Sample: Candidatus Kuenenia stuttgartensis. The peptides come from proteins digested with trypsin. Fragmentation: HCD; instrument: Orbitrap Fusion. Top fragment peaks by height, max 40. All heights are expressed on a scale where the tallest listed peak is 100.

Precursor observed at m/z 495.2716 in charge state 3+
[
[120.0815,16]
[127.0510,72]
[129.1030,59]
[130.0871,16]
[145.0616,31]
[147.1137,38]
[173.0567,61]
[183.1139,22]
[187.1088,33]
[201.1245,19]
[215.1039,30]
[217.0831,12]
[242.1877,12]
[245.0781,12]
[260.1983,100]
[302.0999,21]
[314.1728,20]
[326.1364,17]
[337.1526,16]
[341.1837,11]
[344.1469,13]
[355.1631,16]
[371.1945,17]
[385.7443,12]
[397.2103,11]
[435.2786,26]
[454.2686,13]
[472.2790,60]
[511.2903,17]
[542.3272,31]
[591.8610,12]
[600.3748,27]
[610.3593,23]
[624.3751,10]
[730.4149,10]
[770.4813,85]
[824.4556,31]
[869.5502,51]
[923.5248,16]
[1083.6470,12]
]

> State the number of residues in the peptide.
It contains 14 residues.

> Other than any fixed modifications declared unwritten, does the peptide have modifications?
None to report.

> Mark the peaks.
129.1030 [y1-H2O], 130.0871 [y1-NH3], 145.0616 [a2], 147.1137 [y1], 173.0567 [b2], 187.1088 [int(VD-CO)], 215.1039 [int(VD)], 217.0831 [int(DE-CO)], 242.1877 [y2-H2O], 245.0781 [int(DE)], 260.1983 [y2], 302.0999 [b3], 314.1728 [int(VDV)], 326.1364 [int(DEV-H2O)], 341.1837 [int(KPD)], 344.1469 [int(DEV)], 371.1945 [int(DVVG)], 385.7443 [y7(2+)], 435.2786 [y8(2+)], 454.2686 [y4-H2O], 472.2790 [y4], 542.3272 [y10(2+)], 591.8610 [y11(2+)], 600.3748 [y5], 770.4813 [y7], 869.5502 [y8], 1083.6470 [y10]

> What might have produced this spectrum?
GDEVDVVGIKPDIK (firm, 99%)

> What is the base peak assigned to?
The ion y2 gives the peak at m/z 260.1983; it corresponds to the last 2 residues (IK), charge 1+.

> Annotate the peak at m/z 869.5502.
The peak at m/z 869.5502 is the ion y8, which here means the last 8 residues (VGIKPDIK), charge 1+.

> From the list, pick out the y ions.
y1, y2, y4, y5, y7, y8, y10 and y11.

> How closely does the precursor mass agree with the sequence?
The mass error is 0.0 ppm, as the calculated m/z is 495.2716.